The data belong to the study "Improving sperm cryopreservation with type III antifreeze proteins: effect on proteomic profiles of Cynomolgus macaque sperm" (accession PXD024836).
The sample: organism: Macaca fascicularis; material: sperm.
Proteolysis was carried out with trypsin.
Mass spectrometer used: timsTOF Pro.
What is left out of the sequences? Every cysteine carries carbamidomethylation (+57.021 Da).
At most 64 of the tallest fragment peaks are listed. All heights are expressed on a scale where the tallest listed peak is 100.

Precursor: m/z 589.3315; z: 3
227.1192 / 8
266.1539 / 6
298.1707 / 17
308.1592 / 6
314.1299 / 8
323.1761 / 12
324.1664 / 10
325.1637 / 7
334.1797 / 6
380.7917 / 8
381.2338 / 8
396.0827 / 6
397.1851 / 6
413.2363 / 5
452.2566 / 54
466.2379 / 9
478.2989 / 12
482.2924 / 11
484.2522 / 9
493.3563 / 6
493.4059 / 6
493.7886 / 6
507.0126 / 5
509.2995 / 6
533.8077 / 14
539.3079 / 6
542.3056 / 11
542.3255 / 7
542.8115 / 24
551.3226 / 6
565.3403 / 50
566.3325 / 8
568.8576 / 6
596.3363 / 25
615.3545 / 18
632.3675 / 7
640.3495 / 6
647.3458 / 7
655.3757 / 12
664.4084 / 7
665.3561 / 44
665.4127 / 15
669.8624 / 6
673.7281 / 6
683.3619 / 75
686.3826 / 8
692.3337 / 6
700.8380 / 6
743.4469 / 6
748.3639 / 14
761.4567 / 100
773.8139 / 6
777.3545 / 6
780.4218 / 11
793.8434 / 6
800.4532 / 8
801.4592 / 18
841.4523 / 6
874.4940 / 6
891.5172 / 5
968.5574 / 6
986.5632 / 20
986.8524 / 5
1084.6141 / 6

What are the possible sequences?
SPLLAGGSPPQPVLPAHK, 0.98

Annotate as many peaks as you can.
452.2566 = y4 | 565.3403 = y5 | 664.4084 = y6 | 761.4567 = y7 | 381.2338 = y7^2 | 986.5632 = y9 | 493.7886 = y9^2 | 542.3056 = y10^2 | 298.1707 = b3 | 482.2924 = b5 | 539.3079 = b6 | 596.3363 = b7 | 683.3619 = b8 | 780.4218 = b9 | 533.8077 = y10-17^2 | 669.8624 = y14-17^2 | 665.3561 = b8-18 | 655.3757 = a8 | 478.2989 = internal PVLPA | 509.2995 = internal PLLAGG | 615.3545 = internal PVLPAH | 632.3675 = internal PPQPVL